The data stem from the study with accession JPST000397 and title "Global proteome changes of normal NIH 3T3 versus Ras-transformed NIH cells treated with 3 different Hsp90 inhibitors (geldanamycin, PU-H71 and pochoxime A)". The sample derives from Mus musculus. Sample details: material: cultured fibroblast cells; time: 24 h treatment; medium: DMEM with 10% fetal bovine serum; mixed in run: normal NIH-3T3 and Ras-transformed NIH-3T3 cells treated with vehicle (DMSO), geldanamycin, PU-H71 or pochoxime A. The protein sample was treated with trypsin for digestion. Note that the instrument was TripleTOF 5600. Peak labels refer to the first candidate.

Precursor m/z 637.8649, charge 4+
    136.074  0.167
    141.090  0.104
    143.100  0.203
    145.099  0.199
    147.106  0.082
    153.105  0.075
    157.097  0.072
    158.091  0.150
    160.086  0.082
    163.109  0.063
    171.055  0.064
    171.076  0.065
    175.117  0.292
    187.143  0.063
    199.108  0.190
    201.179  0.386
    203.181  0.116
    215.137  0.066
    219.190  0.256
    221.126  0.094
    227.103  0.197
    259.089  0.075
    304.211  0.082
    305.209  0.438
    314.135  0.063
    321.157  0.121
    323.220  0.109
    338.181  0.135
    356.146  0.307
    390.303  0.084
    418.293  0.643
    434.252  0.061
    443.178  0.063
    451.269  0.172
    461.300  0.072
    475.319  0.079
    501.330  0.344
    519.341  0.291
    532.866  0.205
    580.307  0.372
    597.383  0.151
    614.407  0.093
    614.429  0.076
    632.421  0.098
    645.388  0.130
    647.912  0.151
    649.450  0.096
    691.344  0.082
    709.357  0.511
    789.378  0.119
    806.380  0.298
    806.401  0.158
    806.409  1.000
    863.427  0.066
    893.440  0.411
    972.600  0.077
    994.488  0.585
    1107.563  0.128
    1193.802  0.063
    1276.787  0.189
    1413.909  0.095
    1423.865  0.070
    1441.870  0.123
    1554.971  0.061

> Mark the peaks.
y1 (175.117), y2 (338.181), y3 (451.269), y4 (580.307), y5 (709.357), y6 (806.401), y7 (893.440), y8 (994.488), y9 (1107.563), b1 (418.293), b2 (519.341), b3 (632.421), b4^2 (532.866), b5^2 (597.383), b6^2 (647.912), b7 (1441.870), b8 (1554.971), y1-17 (158.091), y2-17 (321.157), y5-18 (691.344), y6-17 (789.378), b2-18 (501.330), b3-18 (614.407), b6-18 (1276.787), b7-18 (1423.865), a1 (390.303), int. TL-28 (187.143), int. PE-28 (199.108), int. TL (215.137), int. PE (227.103), int. EE (259.089), int. SPE (314.135), int. PEE (356.146), int. SPEE (443.178), immonium Y (136.074), cleaved tag (305.209)

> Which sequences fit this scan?
[iTRAQ8plex]-ITLK[iTRAQ8plex]ETFLTSPEELYR, 0.99

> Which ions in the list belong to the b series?
b1, b2, b3, b4, b5, b6, b7 and b8.

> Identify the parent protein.
Activator of 90 kDa heat shock protein ATPase homolog 1 (Ahsa1, Q8BK64), residues 209 to 224.

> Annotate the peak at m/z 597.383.
Peak at m/z 597.383, assigned b5^2: the first 5 residues (ITLKE), charge 2+.

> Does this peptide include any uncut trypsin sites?
Yes, 1; the enzyme did not cut after K4.